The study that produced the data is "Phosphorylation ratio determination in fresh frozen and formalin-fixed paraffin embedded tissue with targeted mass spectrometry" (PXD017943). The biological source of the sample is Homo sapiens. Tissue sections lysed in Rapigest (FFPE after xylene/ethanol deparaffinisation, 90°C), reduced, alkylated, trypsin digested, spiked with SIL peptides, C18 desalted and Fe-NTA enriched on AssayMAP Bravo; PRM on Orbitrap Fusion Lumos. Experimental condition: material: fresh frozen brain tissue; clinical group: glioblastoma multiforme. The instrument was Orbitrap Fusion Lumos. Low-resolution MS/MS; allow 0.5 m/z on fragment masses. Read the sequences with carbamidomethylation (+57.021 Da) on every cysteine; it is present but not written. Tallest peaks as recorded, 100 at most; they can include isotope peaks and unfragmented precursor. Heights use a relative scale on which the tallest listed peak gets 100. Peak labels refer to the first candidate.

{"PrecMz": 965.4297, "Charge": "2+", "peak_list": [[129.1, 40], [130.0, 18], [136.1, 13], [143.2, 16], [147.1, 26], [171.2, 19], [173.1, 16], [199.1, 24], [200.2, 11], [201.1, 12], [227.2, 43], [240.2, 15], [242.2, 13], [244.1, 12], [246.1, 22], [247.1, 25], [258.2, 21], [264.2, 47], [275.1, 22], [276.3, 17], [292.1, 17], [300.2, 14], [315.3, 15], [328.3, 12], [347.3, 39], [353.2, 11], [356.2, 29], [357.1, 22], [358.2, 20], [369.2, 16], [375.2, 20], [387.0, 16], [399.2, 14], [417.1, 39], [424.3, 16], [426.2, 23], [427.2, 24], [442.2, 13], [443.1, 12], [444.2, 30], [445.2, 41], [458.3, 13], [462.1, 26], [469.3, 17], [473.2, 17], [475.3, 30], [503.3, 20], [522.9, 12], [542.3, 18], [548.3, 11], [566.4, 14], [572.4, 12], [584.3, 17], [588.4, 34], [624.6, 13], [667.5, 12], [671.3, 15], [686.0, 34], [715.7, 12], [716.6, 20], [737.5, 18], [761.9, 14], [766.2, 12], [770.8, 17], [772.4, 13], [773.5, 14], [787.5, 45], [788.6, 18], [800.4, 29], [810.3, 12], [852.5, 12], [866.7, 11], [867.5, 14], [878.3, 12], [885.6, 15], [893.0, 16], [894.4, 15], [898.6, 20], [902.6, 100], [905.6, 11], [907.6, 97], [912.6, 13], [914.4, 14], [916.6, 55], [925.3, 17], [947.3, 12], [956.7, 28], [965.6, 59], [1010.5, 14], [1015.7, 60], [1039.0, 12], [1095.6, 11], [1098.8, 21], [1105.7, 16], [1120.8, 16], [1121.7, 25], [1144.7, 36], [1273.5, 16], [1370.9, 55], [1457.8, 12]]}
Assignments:
147.1 y1
347.3 y3
475.3 y4
588.4 y5
716.6 y6
787.5 y7
902.6 y8
1015.7 y9
1144.7 y10
1370.9 y12
686.0 y12²⁺
1457.8 y13
292.1 b2
473.2 b3
129.1 y1-H2O
458.3 y4-NH3
275.1 b2-NH3
375.2 b3-H3PO4
542.3 b4-H2O
1010.5 b8-H2O
264.2 a2
445.2 a3
916.6 prec-H3PO4²⁺
956.7 prec-H2O²⁺
136.1 Imm-Y
788.6 y7 iso1
Call: QYT[Phospho]SPEEIDAQLQAEK (0.80) / QYTS[Phospho]PEEIDAQLQAEK (0.20)
Protein's organism: Homo sapiens